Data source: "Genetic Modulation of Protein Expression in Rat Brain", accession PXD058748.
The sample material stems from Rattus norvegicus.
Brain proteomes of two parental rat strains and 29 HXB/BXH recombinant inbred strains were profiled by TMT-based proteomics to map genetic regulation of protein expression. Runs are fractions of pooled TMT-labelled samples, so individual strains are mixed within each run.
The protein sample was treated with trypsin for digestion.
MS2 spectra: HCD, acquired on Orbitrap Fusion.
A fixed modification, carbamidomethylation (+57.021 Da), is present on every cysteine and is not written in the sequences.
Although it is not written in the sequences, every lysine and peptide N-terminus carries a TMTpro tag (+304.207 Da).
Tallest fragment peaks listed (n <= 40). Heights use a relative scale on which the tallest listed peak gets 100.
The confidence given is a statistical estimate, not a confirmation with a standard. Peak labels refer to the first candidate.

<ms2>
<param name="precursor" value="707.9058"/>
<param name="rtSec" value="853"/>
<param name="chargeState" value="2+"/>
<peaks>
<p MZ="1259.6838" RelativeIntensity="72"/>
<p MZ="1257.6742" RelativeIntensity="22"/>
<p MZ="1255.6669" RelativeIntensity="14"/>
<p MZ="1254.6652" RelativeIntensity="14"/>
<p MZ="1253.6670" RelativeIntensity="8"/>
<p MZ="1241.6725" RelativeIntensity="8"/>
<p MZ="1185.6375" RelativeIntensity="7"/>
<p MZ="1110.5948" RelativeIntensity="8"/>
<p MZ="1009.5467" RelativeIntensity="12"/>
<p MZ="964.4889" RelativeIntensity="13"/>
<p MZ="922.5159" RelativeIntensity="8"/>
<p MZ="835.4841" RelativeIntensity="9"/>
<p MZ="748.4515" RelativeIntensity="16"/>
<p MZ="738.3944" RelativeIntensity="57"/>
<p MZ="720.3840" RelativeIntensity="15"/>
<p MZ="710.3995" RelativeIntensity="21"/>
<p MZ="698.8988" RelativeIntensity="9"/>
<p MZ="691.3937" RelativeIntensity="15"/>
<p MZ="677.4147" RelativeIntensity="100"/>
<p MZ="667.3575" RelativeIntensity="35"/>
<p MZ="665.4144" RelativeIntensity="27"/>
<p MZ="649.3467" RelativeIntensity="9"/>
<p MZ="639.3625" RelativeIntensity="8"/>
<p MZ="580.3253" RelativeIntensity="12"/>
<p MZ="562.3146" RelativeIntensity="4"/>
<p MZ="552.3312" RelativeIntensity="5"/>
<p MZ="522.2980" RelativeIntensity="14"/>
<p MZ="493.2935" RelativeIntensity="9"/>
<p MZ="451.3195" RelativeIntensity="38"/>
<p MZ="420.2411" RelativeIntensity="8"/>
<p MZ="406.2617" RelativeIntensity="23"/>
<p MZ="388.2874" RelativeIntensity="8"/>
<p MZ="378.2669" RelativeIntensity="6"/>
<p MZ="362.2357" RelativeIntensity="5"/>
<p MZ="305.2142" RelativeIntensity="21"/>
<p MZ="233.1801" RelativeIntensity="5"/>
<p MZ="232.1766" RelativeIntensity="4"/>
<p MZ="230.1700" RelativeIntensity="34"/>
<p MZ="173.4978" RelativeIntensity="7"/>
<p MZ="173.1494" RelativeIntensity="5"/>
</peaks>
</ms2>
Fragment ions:
mz,ion
451.32,y1 +K
677.41,y3 +PE
748.45,y4 +A
835.48,y5 +S
922.52,y6 +S
1009.55,y7 +S
406.26,b1 +T
493.29,b2 +S
580.33,b3 +S
667.36,b4 +S
738.39,b5 +A
964.49,b7 +PE
562.31,b3-H2O
649.35,b4-H2O
720.38,b5-H2O
378.27,a1
552.33,a3
639.36,a4
710.40,a5
698.90,precursor-H2O++
305.21,tag ion
Putative IDs:
- TSSSAPEK (confident, 99%)
Modified residues: only the fixed ones | Precursor mass error: +0.7 ppm | Explained intensity: 60% | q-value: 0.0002 | Organism: Rattus norvegicus | Observed mass: 1413.797 Da | Order not fixed by the main ion series: P6-E7